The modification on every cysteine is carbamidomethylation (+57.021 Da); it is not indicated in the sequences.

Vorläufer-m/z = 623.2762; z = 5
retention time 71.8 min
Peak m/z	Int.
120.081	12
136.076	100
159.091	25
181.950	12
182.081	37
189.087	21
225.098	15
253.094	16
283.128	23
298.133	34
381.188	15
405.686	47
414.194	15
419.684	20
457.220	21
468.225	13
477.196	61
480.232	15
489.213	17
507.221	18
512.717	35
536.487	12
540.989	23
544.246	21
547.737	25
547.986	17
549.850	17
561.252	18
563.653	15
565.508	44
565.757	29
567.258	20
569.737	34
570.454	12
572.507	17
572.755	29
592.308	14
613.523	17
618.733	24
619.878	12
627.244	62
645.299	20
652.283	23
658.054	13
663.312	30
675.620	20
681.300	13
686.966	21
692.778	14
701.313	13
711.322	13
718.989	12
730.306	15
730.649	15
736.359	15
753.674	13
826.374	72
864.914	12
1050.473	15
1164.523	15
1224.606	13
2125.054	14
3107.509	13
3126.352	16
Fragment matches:
| m/z | ion |
|---|---|
| 182.08 | y1 +Y |
| 283.13 | y2 +T |
| 507.22 | y4 +HS |
| 663.31 | y6 +GV |
| 826.37 | y7 +Y |
| 864.91 | y14++ |
| 253.09 | b2 +DH |
| 480.23 | b4 +RA |
| 298.13 | b5++ +N(deam) |
| 652.28 | b6 +G |
| 419.68 | b7++ +W |
| 477.20 | b8++ +D |
| 512.72 | b9++ +A |
| 569.74 | b10++ +N |
| 627.24 | b11++ +D |
| 692.78 | b12++ +M |
| 686.97 | b17+++ |
| 489.21 | y4-H2O |
| 645.30 | y6-H2O |
| 618.73 | b11-NH3++ |
| 225.10 | a2 |
| 619.88 | prec-NH3^5 |
| 189.09 | int. ST |
| 381.19 | int. GVHS |
| 457.22 | int. YGVH |
| 120.08 | imm. F |
| 136.08 | imm. Y |
| 159.09 | imm. W |
Possible peptides:
1. DHRAN(deam)GWDANDMFRKNEEVYGVHSTY (prob. 0.98)
Modified residues: deamidation on N5; Chemical formula: C134H190N40O45S; Theoretical neutral mass: 3111.3529 Da; Precursor error: -2.7 ppm; Species: Trichoplusia ni; Measured neutral mass: 3111.345 Da

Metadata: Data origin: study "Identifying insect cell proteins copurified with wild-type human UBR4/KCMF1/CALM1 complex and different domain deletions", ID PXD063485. Species of origin: Trichoplusia ni. Experimental condition: strain: High Five cells; material: purified recombinant human UBR4/KCMF1/CALM1 complex with copurified insect proteins; extract: HisTrap affinity and size-exclusion purification. The proteins had been digested by Asp-N. Acquisition: HCD on Orbitrap Exploris 480.